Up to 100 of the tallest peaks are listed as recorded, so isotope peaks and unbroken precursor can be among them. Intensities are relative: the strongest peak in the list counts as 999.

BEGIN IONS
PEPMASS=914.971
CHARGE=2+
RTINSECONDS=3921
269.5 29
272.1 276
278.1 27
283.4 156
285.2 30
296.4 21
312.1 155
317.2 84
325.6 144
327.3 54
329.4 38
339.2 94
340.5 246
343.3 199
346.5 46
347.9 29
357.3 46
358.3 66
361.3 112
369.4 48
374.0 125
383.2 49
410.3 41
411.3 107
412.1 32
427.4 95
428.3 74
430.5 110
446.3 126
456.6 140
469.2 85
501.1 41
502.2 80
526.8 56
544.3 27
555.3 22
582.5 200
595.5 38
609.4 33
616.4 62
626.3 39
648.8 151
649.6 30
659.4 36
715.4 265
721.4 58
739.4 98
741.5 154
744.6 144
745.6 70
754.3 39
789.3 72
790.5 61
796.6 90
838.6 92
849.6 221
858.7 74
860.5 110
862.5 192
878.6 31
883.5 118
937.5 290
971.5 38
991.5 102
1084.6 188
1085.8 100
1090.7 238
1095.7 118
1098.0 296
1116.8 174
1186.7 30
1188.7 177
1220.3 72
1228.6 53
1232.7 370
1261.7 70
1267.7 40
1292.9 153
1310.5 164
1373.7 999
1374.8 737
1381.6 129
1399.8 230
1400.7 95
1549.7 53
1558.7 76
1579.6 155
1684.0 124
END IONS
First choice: VGDAIPSVVVFEGEPE[Carbamidomethyl]K
Match probability: 0.55
Other contenders: VGDAIPSVVVFEGEPEK[Carbamidomethyl] (prob. 0.15)
Localization is not certain.
Interpreted peaks (top candidate): 430.5 [y_3], 616.4 [y_5], 991.5 [y_8], 1090.7 [y_9], 595.5 [y_10++], 1373.7 [y_12], 272.1 [b_3], 343.3 [b_4], 739.4 [b_8], 838.6 [b_9], 937.5 [b_10], 1084.6 [b_11], 1399.8 [b_14], 721.4 [b_8-H2O], 1381.6 [b_14-H2O], 1085.8 [b_11 isotope], 1374.8 [y_12 isotope], 1400.7 [b_14 isotope]

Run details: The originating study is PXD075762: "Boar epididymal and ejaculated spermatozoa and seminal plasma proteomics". Sample organism: Sus scrofa domesticus. Recorded for this sample: strain: Pietrain; material: ejaculated spermatozoa; health: mature fertile; fraction: gel band 17; extract: SDS extraction, SDS-PAGE in-gel tryptic digest. Peptides were generated by digestion with trypsin. Fragmentation: CID; instrument: LTQ Orbitrap Velos. MS2 resolution: low (0.5 m/z tolerance).